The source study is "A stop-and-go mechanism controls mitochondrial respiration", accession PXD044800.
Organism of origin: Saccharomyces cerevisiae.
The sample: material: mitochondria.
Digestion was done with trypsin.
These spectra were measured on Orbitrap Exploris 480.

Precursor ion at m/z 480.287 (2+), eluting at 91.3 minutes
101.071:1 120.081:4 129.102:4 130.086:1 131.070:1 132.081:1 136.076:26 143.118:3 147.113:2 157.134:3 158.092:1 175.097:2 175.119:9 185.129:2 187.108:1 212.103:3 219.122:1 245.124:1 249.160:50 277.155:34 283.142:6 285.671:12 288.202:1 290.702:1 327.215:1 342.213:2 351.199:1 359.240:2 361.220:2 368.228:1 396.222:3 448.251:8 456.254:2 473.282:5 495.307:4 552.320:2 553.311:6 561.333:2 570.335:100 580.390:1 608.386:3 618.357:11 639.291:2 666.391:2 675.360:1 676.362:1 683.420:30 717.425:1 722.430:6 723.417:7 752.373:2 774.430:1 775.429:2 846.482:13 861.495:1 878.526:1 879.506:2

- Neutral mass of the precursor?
  958.559 Da, where the mass equals 2 times (m/z − 1.00728).

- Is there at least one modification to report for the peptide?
  None to report.

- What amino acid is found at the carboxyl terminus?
  Residue: arginine (R).

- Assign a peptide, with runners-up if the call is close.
  LYIPNAIR
Certainty: 99%
Alternative assignments: none found

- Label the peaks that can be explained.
  136.08: immonium Y
157.13: internal AI-28
158.09: y1-17
175.12: y1
185.13: internal AI
212.10: internal PN
249.16: a2
277.16: b2
283.14: internal PNA
285.67: y5^2
288.20: y2
342.21: y6^2
359.24: y3
396.22: internal IPNA
456.25: y4-17
473.28: y4
553.31: y5-17
570.34: y5
666.39: y6-17
683.42: y6
846.48: y7

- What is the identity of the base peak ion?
  m/z 570.335 = y5; the last 5 residues (PNAIR), charge 1+.

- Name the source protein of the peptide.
  Cytochrome c oxidase subunit 7, mitochondrial (COX7, P10174), residues 46 to 53.

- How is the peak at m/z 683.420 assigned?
  m/z 683.420 represents y6, namely the last 6 residues (IPNAIR), charge 1+.

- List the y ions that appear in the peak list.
  y1, y2, y3, y4, y5, y6 and y7.